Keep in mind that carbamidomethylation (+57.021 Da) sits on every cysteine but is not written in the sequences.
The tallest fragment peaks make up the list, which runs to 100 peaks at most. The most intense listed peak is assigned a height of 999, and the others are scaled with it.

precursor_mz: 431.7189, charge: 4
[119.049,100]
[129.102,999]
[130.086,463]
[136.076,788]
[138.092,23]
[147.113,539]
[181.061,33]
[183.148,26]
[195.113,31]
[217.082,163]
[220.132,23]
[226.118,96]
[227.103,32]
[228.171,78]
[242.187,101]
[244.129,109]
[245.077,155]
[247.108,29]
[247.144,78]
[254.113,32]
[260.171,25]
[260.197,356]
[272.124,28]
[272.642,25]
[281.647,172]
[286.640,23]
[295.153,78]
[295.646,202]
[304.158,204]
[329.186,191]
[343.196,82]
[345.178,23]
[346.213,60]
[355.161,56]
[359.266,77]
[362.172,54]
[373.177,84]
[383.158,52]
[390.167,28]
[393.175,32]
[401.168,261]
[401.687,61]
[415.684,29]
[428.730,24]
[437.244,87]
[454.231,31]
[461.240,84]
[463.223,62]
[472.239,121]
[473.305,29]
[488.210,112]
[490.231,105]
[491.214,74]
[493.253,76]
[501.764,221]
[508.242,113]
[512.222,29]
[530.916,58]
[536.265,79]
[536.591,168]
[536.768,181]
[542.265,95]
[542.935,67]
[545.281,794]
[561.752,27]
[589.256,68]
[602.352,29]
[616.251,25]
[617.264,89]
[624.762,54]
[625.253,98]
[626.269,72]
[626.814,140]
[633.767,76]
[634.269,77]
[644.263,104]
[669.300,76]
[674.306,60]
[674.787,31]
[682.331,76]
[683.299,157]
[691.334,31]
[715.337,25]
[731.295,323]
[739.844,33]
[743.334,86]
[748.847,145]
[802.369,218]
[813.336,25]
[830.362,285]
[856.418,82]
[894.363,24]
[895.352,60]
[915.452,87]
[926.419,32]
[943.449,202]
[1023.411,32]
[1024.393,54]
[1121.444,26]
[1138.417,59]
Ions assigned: 147.113: y1 +K, 260.197: y2 +L, 359.266: y3 +V, 473.305: y4 +N, 602.352: y5 +E, 437.244: y7^2 +RD, 501.764: y8^2 +E, 545.281: y9^2 +S, 626.814: y10^2 +Y, 691.334: y11^2 +E, 748.847: y12^2 +D, 542.265: y13^3 +K, 228.171: b2 +VK, 343.196: b3 +D, 472.239: b4 +E, 561.752: b9^2, 683.299: b11^2 +EN, 129.102: y1-18, 130.086: y1-17, 242.187: y2-18, 428.730: y7-17^2, 493.253: y8-17^2, 536.768: y9-17^2, 682.331: y11-18^2, 739.844: y12-18^2, 454.231: b4-18, 674.787: b11-17^2, 217.082: SE internal, 244.129: KD internal, 245.077: DE internal, 488.210: SERD internal, 136.076: immonium Y
Hits:
* VKDEYSERDENVLK, confident
Precursor mass error: +2.3 ppm | Bond coverage: 12 of 13 | Protein match: Zinc finger protein Aiolos (IKZF3, Q9UKT9) | Protein's organism: Homo sapiens | Neutral mass: 1722.846 Da | Residues the ladder does not order: R8-D9

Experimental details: The analysed material came from Homo sapiens. Proteolysis: trypsin. Peptides were fragmented with HCD.